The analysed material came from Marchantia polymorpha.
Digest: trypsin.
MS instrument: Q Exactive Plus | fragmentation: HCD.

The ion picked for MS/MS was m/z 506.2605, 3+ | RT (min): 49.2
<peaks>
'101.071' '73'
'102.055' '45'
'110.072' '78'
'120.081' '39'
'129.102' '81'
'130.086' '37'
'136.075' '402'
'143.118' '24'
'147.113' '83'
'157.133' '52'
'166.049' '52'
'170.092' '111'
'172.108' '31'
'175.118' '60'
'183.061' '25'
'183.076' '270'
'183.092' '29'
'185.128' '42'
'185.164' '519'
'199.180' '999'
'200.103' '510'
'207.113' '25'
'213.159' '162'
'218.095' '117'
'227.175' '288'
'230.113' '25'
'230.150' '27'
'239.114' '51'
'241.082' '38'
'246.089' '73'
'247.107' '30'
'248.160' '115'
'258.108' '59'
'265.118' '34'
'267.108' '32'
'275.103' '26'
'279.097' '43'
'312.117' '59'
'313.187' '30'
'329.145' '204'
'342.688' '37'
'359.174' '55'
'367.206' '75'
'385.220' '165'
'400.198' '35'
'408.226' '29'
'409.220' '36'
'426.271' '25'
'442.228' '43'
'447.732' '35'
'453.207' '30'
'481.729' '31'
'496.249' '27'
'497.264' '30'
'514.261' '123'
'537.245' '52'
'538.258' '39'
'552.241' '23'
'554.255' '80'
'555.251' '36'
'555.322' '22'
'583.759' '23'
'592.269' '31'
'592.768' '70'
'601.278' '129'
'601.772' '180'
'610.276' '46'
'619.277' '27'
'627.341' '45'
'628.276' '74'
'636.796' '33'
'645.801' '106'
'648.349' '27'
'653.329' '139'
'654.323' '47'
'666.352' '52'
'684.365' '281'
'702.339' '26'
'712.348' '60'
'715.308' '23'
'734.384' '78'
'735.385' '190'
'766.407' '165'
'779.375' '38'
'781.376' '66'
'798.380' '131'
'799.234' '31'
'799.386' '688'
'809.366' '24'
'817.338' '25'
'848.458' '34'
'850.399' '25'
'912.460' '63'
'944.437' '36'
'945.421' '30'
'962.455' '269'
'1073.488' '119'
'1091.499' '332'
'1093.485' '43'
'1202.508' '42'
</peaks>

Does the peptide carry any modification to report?
No, none to report.

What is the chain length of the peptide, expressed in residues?
13 residues long.

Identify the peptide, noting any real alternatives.
IIAQEYDGLEHTK - 0.99

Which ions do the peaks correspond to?
imm(Q) at 101.071, imm(E) at 102.055, imm(H) at 110.072, y1-H2O at 129.102, y1-NH3 at 130.086, imm(Y) at 136.075, y1 at 147.113, internal-IA-CO at 157.133, internal-AQ-CO at 172.108, internal-IA at 185.128, a2 at 199.180, internal-AQ at 200.103, b2 at 227.175, internal-QE-CO at 230.113, y2-H2O at 230.150, internal-HT at 239.114, y2 at 248.160, internal-QE at 258.108, internal-EH at 267.108, internal-YD at 279.097, internal-IAQ at 313.187, internal-AQE at 329.145, y6^2 at 342.688, y3-H2O at 367.206, y3 at 385.220, y7^2 at 400.198, b4 at 426.271, internal-IAQE at 442.228, y8^2 at 481.729, y4-H2O at 496.249, y4 at 514.261, y9-H2O^2 at 537.245, y10-H2O^2 at 601.278, y10-NH3^2 at 601.772, y10^2 at 610.276, y5 at 627.341, y11-H2O^2 at 636.796, y11^2 at 645.801, y6-H2O at 666.352, y6 at 684.365, y12^2 at 702.339, y7-H2O at 781.376, y7 at 799.386, y8-H2O at 944.437, y8-NH3 at 945.421, y8 at 962.455, y9-H2O at 1073.488, y9 at 1091.499

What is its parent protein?
O-methyltransferase domain-containing protein (Mp_5g06850, A0AAF6BFQ5), residues 188 to 200.